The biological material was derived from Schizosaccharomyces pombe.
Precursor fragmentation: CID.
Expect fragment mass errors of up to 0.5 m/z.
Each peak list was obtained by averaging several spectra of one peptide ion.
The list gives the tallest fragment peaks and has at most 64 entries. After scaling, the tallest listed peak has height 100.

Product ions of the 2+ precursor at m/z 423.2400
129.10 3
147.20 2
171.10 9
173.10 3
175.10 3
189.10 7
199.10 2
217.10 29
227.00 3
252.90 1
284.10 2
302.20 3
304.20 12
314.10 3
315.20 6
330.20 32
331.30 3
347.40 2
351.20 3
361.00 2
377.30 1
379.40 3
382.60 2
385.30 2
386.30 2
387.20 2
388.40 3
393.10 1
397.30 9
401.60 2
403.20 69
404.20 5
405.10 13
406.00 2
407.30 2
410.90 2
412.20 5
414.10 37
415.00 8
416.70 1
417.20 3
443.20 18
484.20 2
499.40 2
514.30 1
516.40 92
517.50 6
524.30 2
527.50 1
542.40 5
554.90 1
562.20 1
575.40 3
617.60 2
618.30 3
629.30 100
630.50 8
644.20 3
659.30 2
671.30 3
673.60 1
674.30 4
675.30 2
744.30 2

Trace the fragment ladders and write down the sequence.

Neutral precursor mass: 844.465 Da, from m/z 423.2400 at charge 2+.

y ladder (C-terminus first), start = water + proton (19.018):
y1 175.10: +156.08 = R
y2 304.20: +129.10 = E
y3 403.20: +99.00 = V
y4 516.40: +113.20 = L/I
y5 629.30: +112.90 = L/I
y6 744.30: +115.00 = D
Gap from the last y ion to MH+: 101.17 = T

Reading from the N-terminal end, the b series starts at a proton (1.007):
b2 217.10: +216.09 = a gap that fits C + L/I, or D + T, or E + S (order open)
b3 330.20: +113.10 = L/I
b4 443.20: +113.00 = L/I
b5 542.40: +99.20 = V
b6 671.30: +128.90 = E
Last b ion to whole peptide (MH+, less water): 156.16 = R

So the match is TDIIVER, and its mass works out to 844.465 Da. Telling L from I takes more than these masses.

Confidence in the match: firm
Annotated peaks: 629.30 = y5; 516.40 = y4; 403.20 = y3; 414.10 = prec-H2O++; 330.20 = b3; 217.10 = b2; 443.20 = b4; 304.20 = y2; 189.10 = a2; 517.50 = y4 isotope; 542.40 = b5; 404.20 = y3 isotope; 671.30 = b6; 175.10 = y1; 302.20 = a3; 744.30 = y6; 499.40 = y4-NH3; 199.10 = b2-H2O